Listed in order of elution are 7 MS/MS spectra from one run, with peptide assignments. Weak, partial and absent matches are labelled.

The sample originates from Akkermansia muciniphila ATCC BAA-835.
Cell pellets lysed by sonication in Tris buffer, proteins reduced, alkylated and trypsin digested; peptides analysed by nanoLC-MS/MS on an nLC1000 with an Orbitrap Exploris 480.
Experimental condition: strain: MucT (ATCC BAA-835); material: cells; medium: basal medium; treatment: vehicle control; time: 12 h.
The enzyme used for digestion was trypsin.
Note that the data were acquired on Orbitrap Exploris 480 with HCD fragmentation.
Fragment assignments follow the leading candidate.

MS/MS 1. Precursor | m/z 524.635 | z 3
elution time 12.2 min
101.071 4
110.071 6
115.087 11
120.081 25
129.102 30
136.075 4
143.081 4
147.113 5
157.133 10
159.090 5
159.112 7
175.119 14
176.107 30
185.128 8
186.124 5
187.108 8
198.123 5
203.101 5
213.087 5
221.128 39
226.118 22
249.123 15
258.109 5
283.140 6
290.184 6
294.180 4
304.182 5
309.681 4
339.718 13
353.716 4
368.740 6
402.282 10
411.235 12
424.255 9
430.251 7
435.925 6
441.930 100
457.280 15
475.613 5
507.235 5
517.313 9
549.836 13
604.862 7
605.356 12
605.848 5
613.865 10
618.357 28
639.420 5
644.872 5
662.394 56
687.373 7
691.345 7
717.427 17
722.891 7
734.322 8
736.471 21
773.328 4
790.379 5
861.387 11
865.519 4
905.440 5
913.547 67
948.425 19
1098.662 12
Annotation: 101.07 is imm. Q | 120.08 is imm. F | 175.12 is y1 | 186.12 is internal GK | 198.12 is internal PQ-CO | 221.13 is a2 | 226.12 is internal PQ | 249.12 is b2 | 283.14 is internal PQG | 309.68 is y5++ | 402.28 is y3 | 411.24 is internal PQGK | 441.93 is y12+++ | 457.28 is y8++ | 475.61 is y13+++ | 517.31 is y4 | 549.84 is y10++ | 604.86 is y11-H2O++ | 605.36 is y11-NH3++ | 613.87 is y11++ | 618.36 is y5 | 662.39 is y12++ | 717.43 is y6 | 913.55 is y8 | 1098.66 is y10
Candidate: FTPQGKPVVTDVKR (0.99)
Formula: C71H118N20O20; Neutral mass: 1570.883 Da

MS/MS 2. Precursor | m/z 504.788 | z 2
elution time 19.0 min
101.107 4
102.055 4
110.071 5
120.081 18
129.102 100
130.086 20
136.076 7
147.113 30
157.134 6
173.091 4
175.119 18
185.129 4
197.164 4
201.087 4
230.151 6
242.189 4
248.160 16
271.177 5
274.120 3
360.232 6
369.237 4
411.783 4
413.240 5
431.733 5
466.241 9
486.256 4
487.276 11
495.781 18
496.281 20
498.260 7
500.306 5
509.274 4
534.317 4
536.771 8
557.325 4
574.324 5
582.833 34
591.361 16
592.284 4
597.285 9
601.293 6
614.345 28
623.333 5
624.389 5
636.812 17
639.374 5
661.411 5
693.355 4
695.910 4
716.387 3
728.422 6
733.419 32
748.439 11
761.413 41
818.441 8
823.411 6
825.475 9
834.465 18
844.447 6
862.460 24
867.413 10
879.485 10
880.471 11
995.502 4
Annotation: 101.11 is imm. K | 120.08 is imm. F | 129.10 is y1-H2O | 130.09 is y1-NH3 | 147.11 is y1 | 230.15 is y2-H2O | 248.16 is y2 | 431.73 is b8++ | 495.78 is precursor-H2O++ | 496.28 is precursor-H2O++ M+1 | 500.31 is b4 | 509.27 is y5 | 557.33 is b5 | 614.35 is b6 | 733.42 is a7 | 761.41 is b7 | 834.47 is a8 | 844.45 is b8-H2O | 862.46 is b8
Candidate: RLMVGGFTK (0.99)
Formula: C45H77N13O11S; Neutral mass: 1007.561 Da

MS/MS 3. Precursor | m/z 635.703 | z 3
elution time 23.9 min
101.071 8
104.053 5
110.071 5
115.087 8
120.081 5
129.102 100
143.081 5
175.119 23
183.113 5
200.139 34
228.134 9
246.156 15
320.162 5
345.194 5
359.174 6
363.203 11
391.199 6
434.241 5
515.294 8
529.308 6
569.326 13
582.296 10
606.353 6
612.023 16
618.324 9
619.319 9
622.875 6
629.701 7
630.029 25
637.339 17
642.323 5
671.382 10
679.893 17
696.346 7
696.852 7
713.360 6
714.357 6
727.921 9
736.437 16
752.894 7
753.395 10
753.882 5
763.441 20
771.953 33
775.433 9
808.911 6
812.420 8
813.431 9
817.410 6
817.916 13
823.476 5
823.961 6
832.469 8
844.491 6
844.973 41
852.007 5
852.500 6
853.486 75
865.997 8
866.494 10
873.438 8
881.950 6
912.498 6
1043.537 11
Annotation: 120.08 is imm. F | 175.12 is y1 | 183.11 is b2-NH3 | 200.14 is b2 | 228.13 is internal IN | 345.19 is b3-H2O | 363.20 is b3 | 434.24 is b4 | 529.31 is b5-H2O | 569.33 is y15+++ | 612.02 is y16+++ | 622.88 is y11++ | 629.70 is precursor-H2O+++ | 630.03 is precursor-NH3+++ | 671.38 is y12-NH3++ | 679.89 is y12++ | 727.92 is y13-NH3++ | 736.44 is y13++ | 763.44 is y14-NH3++ | 771.95 is y14++ | 844.97 is y15-NH3++ | 853.49 is y15++ | 866.00 is b16++ | 866.49 is b16++ M+1
Candidate: AKYAINGFGRIGRNVLR (0.90)
Formula: C85H141N29O21; Neutral mass: 1904.087 Da

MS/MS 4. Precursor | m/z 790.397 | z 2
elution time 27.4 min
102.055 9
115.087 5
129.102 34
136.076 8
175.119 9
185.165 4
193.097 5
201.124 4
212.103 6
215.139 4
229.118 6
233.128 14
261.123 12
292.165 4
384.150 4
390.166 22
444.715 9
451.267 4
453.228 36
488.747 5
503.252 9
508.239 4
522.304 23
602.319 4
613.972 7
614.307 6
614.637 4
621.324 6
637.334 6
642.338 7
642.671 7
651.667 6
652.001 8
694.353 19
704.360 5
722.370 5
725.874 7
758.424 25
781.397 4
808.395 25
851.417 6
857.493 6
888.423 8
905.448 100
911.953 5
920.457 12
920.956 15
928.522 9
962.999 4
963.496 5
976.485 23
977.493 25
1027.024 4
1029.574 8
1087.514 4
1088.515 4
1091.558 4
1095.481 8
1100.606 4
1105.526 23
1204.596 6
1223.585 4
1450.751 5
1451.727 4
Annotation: 129.10 is y1-H2O | 136.08 is imm. Y | 193.10 is a2 | 758.42 is y7 | 781.40 is precursor-H2O++ | 857.49 is y8 | 928.52 is y9 | 1029.57 is y10 | 1100.61 is y11
Candidate: GYSGDATAVPAMQALK (0.90)
Formula: C68H110N18O23S; Neutral mass: 1578.779 Da
Likely also present: KYSELTEEDKKVPYEIVEAPNGDAYIR, charge 4, m/z 789.90; its peaks: 175.12 is y1 | 292.17 is b2 | 451.27 is y3 | 508.24 is b4 | 522.30 is y4 | 621.32 is b5 | 694.35 is y6 | 722.37 is b6 | 808.40 is y7 | 851.42 is b7 | 905.45 is y8 | 976.49 is y9 | 1095.48 is b9 | 1105.53 is y10 | 1204.60 is y11 | 1223.59 is b10

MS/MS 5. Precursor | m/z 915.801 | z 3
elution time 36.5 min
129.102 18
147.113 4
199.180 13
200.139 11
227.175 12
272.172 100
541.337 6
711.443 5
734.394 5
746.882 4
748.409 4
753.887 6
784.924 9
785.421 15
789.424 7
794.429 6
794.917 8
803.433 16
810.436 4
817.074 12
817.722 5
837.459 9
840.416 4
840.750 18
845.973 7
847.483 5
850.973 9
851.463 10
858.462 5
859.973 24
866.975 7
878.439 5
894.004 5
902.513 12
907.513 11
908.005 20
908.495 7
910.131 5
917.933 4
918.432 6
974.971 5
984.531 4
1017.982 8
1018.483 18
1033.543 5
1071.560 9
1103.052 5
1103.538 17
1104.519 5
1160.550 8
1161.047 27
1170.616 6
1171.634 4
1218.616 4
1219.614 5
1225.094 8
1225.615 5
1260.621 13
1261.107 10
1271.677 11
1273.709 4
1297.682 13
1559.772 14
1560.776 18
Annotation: 129.10 is y1-H2O | 147.11 is y1 | 199.18 is a2 | 200.14 is y2-H2O | 227.18 is b2 | 541.34 is b5 | 711.44 is b7 | 840.42 is y23+++ | 910.13 is precursor-NH3+++ | 917.93 is y16++ | 918.43 is y16++ M+1 | 1017.98 is y18++ | 1018.48 is y18++ M+1 | 1103.05 is y20++ | 1160.55 is y21++ | 1218.62 is y10 | 1219.61 is y10 M+1
Candidate: LLAKDGLSLEEASAEAMEARWQQAK (0.90)
Formula: C118H193N33O40S; Neutral mass: 2744.381 Da
Likely also present: FDPTVTVSFHLTVDPR, charge 2, m/z 915.97; its peaks: 272.17 is y2 | 837.46 is y7 | 984.53 is y8 | 1071.56 is y9 | 1271.68 is y11 | 1559.77 is b14

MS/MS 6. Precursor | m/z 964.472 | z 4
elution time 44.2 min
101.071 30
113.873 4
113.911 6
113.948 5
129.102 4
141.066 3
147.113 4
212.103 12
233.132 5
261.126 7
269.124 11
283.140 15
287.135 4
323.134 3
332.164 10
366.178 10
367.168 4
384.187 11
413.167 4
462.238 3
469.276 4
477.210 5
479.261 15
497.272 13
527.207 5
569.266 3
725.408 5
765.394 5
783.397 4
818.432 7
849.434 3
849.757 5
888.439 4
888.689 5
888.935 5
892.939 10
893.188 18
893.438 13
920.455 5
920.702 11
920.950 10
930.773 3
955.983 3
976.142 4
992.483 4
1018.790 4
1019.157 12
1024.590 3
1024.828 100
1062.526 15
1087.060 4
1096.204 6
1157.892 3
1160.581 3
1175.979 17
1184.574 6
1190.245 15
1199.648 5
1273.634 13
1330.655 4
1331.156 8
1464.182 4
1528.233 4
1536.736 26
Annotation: 101.07 is imm. Q | 129.10 is y1-H2O | 141.07 is b2-H2O | 147.11 is y1 | 212.10 is internal PN | 269.12 is b3-H2O | 283.14 is internal PNA | 287.14 is b3 | 366.18 is b4-H2O | 384.19 is b4 | 413.17 is internal PGEE | 497.27 is internal PNATL | 527.21 is internal PGEEN | 569.27 is b6 | 725.41 is y12++ | 765.39 is b8-H2O | 783.40 is b8 | 818.43 is y14++ | 849.43 is y21+++ | 892.94 is y31++++ | 893.19 is y31++++ M+1 | 893.44 is y31++++ M+2 | 920.46 is b10-NH3 | 992.48 is y25+++ | 1024.83 is y26+++ | 1062.53 is y27+++ | 1087.06 is y18++ | 1096.20 is y28+++ | 1157.89 is y30+++ | 1160.58 is y19++ | 1190.25 is y31+++ | 1273.63 is y21++ | 1330.66 is y22++ | 1331.16 is y22++ M+1 | 1528.23 is y26-NH3++ | 1536.74 is y26++
Candidate: ASQPNATLPGEENPEFHVWDADRIFRQLSECAVK (0.90)
Formula: C169H256N48O54S; Neutral mass: 3853.859 Da

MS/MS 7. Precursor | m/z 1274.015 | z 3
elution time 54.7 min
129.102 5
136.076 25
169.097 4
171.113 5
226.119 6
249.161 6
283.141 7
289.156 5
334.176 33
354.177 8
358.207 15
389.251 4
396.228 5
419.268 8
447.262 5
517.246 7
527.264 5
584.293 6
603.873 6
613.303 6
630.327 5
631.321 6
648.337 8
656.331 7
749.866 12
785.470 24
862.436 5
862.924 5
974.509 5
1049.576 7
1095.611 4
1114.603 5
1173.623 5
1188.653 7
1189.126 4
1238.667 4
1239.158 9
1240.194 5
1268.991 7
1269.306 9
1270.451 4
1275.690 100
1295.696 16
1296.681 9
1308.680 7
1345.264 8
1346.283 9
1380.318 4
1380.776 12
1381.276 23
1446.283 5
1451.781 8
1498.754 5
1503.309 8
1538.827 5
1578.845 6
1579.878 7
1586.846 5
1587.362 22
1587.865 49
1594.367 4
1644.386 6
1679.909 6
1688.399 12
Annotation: 129.10 is y1-H2O | 136.08 is imm. Y | 171.11 is b2 | 283.14 is internal NPA | 334.18 is b3 | 389.25 is y3 | 419.27 is a4 | 447.26 is b4 | 630.33 is b6-H2O | 648.34 is b6 | 785.47 is y6 | 1238.67 is y23++ | 1239.16 is y23++ M+1 | 1586.85 is y30++
Candidate: VAYISNPANMAVLTADELAVVNGAAHIESIPWLNKK (0.60)
Neutral mass: 3819.023 Da